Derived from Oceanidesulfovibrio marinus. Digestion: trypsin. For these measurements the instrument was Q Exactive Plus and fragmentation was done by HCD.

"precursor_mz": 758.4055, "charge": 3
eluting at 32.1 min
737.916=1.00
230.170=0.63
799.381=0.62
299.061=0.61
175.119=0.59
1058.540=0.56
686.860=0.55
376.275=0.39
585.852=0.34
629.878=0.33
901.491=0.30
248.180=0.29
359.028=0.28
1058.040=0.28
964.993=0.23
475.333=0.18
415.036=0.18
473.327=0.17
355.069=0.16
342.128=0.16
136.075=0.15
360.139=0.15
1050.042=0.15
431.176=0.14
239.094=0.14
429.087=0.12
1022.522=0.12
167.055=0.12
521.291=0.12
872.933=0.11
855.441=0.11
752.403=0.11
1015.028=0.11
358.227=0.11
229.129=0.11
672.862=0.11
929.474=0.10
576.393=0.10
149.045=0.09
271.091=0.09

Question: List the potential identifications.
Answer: (tmt)-GAYYDSEK(tmt)PSMGLAVAR (confidence 99%)

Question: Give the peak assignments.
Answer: 175.119 [y1]; 901.491 [y9]; 629.878 [y10^2]; 737.916 [y12^2]; 358.227 [b2]; 521.291 [b3]; 799.381 [b5]; 686.860 [b8^2]; 872.933 [b12^2]; 929.474 [b13^2]; 964.993 [b14^2]; 1050.042 [b16^2]; 229.129 [y2-NH3]; 752.403 [parent-H2O^3]; 136.075 [imm. Y]; 230.170 [tag ion]

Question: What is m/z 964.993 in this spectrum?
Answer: The m/z 964.993 peak is b14^2, meaning the first 14 residues (GAYYDSEKPSMGLA), charge 2+.

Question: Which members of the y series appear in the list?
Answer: y1, y9, y10 and y12.